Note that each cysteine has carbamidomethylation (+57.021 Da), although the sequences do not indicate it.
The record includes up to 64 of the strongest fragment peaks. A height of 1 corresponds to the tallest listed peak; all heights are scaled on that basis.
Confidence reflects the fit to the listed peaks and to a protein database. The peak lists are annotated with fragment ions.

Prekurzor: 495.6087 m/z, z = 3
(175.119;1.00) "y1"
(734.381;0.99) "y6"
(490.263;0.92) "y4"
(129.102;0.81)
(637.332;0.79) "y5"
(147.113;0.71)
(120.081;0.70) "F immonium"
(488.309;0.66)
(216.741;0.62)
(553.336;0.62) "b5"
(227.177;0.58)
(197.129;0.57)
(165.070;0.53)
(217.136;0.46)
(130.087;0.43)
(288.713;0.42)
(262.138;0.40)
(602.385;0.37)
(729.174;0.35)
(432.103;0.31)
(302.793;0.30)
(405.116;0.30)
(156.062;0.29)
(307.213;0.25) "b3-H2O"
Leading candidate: KPVIDPTPFSLDR, 90%
Modifications: none | Chemical formula: C68H109N17O20 | Precursor mass error: +0.5 ppm | Explained intensity: 39% | Bond coverage: 5 of 12 | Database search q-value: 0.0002 | Species: Proteus mirabilis | Observed mass: 1483.804 Da | Stretches of unproven order: K1-D5, P6-T7, S10-D12

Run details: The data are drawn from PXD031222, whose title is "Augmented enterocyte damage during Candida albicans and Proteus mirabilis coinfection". Species in the dataset: Candida albicans and Proteus mirabilis HI4320. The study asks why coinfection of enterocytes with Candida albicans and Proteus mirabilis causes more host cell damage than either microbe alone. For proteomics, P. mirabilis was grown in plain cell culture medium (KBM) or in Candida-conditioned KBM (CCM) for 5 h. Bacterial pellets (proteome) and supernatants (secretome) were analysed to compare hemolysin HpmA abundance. Experimental condition: strain: HI4320; medium: KBM cell culture medium; treatment: none (unconditioned medium); time: 5 h. The protease here was trypsin. Instrument of acquisition: Q Exactive HF.